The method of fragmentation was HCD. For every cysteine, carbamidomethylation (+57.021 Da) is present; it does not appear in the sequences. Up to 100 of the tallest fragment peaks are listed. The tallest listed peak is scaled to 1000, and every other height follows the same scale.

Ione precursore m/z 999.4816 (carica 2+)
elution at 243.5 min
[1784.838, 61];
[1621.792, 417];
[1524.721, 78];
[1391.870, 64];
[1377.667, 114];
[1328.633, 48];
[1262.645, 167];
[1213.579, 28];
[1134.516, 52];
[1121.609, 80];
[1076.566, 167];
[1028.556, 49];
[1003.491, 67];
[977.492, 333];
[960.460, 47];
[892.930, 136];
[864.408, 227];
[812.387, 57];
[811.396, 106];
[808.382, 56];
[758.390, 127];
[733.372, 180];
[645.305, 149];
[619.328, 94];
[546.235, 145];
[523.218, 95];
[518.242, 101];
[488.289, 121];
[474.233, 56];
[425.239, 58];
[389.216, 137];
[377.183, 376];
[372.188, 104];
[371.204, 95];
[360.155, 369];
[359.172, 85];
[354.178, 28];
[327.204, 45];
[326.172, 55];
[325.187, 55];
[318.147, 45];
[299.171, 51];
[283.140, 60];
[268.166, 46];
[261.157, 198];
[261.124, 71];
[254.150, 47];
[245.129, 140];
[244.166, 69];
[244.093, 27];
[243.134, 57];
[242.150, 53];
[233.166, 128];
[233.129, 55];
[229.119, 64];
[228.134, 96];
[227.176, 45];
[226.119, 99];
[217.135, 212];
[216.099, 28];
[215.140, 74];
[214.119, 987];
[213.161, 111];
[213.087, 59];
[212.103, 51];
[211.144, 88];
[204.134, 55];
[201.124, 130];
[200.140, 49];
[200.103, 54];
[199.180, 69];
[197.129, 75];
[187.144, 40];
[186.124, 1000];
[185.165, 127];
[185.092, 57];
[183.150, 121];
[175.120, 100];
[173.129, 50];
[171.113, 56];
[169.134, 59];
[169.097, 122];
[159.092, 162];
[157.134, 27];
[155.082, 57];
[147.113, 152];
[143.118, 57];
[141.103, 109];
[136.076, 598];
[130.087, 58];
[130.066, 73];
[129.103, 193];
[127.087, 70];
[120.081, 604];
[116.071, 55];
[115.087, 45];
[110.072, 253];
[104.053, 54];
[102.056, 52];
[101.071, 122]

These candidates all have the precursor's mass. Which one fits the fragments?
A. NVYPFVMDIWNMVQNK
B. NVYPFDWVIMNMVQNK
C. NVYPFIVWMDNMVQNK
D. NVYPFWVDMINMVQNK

The answer is B, NVYPFDWVIMNMVQNK.

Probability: 0.99
Interpreted peaks:
147.113  y1
261.157  y2
389.216  y3
488.289  y4
619.328  y5
733.372  y6
864.408  y7
977.492  y8
1076.566  y9
1262.645  y10
1377.667  y11
1524.721  y12
1621.792  y13
811.396  y13²⁺
1784.838  y14
892.930  y14²⁺
214.119  b2
377.183  b3
474.233  b4
129.103  y1-H2O
130.087  y1-NH3
371.204  y3-H2O
372.188  y3-NH3
960.460  y8-NH3
359.172  b3-H2O
360.155  b3-NH3
186.124  a2
185.165  internal-VI-CO
200.140  internal-VQ-CO
213.161  internal-VI
217.135  internal-PF-CO
228.134  internal-VQ
233.129  internal-YP-CO
245.129  internal-PF
261.124  internal-YP
523.218  internal-YPFD
546.235  internal-PFDW
645.305  internal-PFDWV
758.390  internal-PFDWVI
101.071  immonium Q
104.053  immonium M
120.081  immonium F
136.076  immonium Y
159.092  immonium W